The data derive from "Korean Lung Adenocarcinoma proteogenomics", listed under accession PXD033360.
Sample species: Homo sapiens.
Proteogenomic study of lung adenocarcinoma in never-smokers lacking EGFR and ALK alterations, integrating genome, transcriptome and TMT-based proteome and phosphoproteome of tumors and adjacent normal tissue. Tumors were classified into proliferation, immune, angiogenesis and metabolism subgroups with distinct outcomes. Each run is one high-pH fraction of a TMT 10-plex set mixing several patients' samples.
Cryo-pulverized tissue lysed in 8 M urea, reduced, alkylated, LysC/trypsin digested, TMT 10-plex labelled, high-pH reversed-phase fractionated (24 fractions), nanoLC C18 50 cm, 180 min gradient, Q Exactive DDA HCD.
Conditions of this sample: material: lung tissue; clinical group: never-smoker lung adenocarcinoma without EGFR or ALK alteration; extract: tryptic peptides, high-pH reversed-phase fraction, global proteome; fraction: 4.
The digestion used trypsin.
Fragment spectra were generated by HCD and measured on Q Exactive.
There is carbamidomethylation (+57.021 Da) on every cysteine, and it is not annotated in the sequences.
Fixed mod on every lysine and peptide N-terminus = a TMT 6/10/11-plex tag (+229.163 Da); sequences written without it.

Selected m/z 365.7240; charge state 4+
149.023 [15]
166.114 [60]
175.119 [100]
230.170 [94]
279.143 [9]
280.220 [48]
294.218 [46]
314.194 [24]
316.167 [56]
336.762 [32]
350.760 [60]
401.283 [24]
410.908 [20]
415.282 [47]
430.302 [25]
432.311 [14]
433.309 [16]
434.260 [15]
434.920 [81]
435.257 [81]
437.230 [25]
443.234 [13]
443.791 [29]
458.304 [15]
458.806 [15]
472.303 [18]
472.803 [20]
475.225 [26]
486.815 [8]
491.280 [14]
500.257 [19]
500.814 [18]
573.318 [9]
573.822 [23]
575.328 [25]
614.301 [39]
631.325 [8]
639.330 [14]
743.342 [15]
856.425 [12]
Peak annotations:
166.114: y2^2
175.119: y1
230.170: intact tag
279.143: y5-17^2
294.218: b1^2
314.194: y2-17
316.167: y6^2
350.760: b2^2
415.282: b3^2
437.230: y8^2
443.234: y3-17
443.791: b4^2
472.303: b5^2
472.803: b5^2 13C
500.257: y4-17
500.814: b6^2
614.301: y6-17
631.325: y6
743.342: y7-17
856.425: y8-17
Top hit: KLEGGGERR
Reliability: 0.99
Other possibilities: none in contention
Chemical formula: C56[13C]8H112N18[15N]2O18 | Calculated monoisotopic mass: 1458.8673 Da | Mass error: -0.2 ppm | Share of listed intensity explained: 58% | Protein match: Histone H1.10 (H1-10, Q92522) | Species: Homo sapiens | Measured neutral mass: 1458.867 Da | Residues whose order the peaks leave open: none